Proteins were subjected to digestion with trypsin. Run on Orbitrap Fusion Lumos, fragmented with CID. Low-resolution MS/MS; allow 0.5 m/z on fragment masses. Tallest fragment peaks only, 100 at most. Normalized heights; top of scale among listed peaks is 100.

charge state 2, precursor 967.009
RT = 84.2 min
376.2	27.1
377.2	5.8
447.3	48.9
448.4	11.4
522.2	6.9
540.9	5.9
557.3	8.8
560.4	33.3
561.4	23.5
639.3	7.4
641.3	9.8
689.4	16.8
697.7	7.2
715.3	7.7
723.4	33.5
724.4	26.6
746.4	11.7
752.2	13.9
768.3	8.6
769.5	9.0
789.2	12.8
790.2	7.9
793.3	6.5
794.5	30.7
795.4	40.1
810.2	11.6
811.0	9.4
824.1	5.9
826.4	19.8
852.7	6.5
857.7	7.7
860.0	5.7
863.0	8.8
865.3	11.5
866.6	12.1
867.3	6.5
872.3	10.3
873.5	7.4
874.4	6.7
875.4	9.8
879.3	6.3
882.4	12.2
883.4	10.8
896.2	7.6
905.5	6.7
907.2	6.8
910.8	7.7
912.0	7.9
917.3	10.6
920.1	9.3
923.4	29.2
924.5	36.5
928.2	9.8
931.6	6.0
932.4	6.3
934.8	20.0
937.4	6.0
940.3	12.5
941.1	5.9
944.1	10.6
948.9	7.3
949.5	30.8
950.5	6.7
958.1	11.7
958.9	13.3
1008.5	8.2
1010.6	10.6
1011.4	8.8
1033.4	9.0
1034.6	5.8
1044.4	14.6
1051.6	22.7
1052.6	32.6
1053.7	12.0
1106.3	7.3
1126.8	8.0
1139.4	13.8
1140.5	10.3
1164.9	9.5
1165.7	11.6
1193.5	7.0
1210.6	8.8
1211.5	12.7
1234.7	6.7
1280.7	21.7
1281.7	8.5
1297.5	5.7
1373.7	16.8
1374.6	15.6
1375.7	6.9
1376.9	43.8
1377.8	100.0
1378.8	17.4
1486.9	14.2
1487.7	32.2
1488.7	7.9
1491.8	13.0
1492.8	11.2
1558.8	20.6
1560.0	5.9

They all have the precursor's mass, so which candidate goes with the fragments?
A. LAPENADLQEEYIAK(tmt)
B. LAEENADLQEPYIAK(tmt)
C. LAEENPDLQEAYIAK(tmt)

Select C (LAEENPDLQEAYIAK(tmt)).

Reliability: confident
Fragment assignments: y1 (376.2), y1+i (377.2), y2 (447.3), y2+i (448.4), b5 (557.3), y3 (560.4), y4 (723.4), y5 (794.5), b8-17 (865.3), b8 (882.4), y6-18 (905.5), y6 (923.4), prec-18^2 (958.1), b9 (1010.6), y7 (1051.6), b10 (1139.4), b10+i (1140.5), b11-17 (1193.5), b11 (1210.6), b12 (1373.7), b12+i (1374.6), y10 (1376.9)